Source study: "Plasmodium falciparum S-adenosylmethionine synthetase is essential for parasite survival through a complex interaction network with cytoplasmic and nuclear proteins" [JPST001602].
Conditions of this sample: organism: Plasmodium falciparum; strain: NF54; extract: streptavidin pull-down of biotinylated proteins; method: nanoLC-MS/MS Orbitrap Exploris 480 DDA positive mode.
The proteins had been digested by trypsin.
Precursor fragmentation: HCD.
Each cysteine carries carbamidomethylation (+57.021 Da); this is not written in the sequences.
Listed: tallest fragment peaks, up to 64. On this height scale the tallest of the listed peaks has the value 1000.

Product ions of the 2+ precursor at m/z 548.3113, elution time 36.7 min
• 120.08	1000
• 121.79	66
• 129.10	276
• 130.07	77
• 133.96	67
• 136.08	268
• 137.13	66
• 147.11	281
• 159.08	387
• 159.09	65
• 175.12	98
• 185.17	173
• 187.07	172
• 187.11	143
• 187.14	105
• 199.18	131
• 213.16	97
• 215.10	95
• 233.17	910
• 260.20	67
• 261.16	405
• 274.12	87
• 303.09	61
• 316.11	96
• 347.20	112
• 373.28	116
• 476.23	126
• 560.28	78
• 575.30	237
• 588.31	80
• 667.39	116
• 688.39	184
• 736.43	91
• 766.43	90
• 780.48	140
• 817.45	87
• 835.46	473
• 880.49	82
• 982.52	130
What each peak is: 147.11 = y1 | 347.20 = y3 | 476.23 = y4 | 575.30 = y5 | 688.39 = y6 | 835.46 = y7 | 982.52 = y8 | 261.16 = b2 | 129.10 = y1-18 | 817.45 = y7-18 | 233.17 = a2 | 185.17 = LV-28 internal | 213.16 = LV internal | 120.08 = F immonium
Peptide: LFFLVEAEK - 0.99
PTMs: none
Molecular formula: C54H82N10O14
Calculated monoisotopic mass: 1094.6012 Da
Precursor mass error: +6.2 ppm
Share of listed intensity explained: 61%
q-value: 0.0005
Measured neutral mass: 1094.608 Da